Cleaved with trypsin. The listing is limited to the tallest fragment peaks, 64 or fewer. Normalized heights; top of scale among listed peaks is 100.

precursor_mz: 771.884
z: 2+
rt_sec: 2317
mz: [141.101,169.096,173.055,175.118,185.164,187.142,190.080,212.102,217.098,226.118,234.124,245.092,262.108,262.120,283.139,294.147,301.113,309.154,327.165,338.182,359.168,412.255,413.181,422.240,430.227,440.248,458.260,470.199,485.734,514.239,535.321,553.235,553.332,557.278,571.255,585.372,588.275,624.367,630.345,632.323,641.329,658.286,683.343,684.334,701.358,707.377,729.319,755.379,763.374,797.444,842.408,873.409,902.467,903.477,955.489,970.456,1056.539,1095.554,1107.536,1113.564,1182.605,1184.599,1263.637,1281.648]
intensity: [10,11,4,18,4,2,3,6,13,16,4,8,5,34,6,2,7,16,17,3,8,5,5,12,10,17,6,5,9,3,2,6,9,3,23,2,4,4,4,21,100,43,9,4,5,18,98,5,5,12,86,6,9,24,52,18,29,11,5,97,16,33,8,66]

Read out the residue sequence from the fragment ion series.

For the precursor at m/z 771.884 in charge state 2+, the neutral mass is 1541.753 Da.

Take water plus a proton (19.018) as the start and read the y series from the C-terminus:
y1 175.118: +156.100 = R
y ion 514.239: +339.121 = a gap of unknown composition
y ion 571.255: +57.016 = G
y ion 658.286: +87.031 = S
y ion 729.319: +71.033 = A
y ion 842.408: +113.089 = L/I
y ion 955.489: +113.081 = L/I
y ion 1056.539: +101.050 = T
y ion 1113.564: +57.025 = G
y ion 1184.599: +71.035 = A
y ion 1281.648: +97.049 = P
Between the last y ion and the whole peptide (MH+): 261.11 = maybe F + N; order not shown

From the N-terminus, the b series, with one proton (1.007) as its origin:
b2 262.120: +261.113 = maybe F + N; order not shown
b3 359.168: +97.048 = P
b ion 588.275: +229.107 = maybe Q + T; order not shown
b ion 701.358: +113.083 = L/I

Result: {261.113}PAGTLLASG{339.121}R, incomplete where a mass is shown. Leu and Ile weigh the same, so both are written L.

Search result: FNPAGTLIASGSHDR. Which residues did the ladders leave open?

FN weighs 261.111, for the gap of 261.113.
SHD weighs 339.118, for the gap of 339.121.
Total: 1541.759 Da calculated, 1541.753 Da from the precursor.

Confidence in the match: near certain
Fragment matches: 141.101 is int. PA-CO, 169.096 is int. PA, 175.118 is y1, 212.102 is int. NP, 226.118 is int. PAG, 234.124 is a2, 245.092 is b2-NH3, 262.120 is b2, 283.139 is int. NPA, 327.165 is int. PAGT, 359.168 is b3, 413.181 is b4-NH3, 440.248 is int. PAGTL, 470.199 is b5-NH3, 514.239 is y4, 553.332 is int. PAGTLI, 557.278 is y11^2+, 571.255 is y5, 588.275 is b6, 632.323 is y13-H2O^2+, 641.329 is y13^2+, 658.286 is y6, 683.343 is b7-H2O, 684.334 is b7-NH3, 701.358 is b7, 729.319 is y7, 763.374 is precursor-NH3^2+, 842.408 is y8, 955.489 is y9, 1056.539 is y10, 1095.554 is y11-H2O, 1113.564 is y11, 1184.599 is y12, 1263.637 is y13-H2O, 1281.648 is y13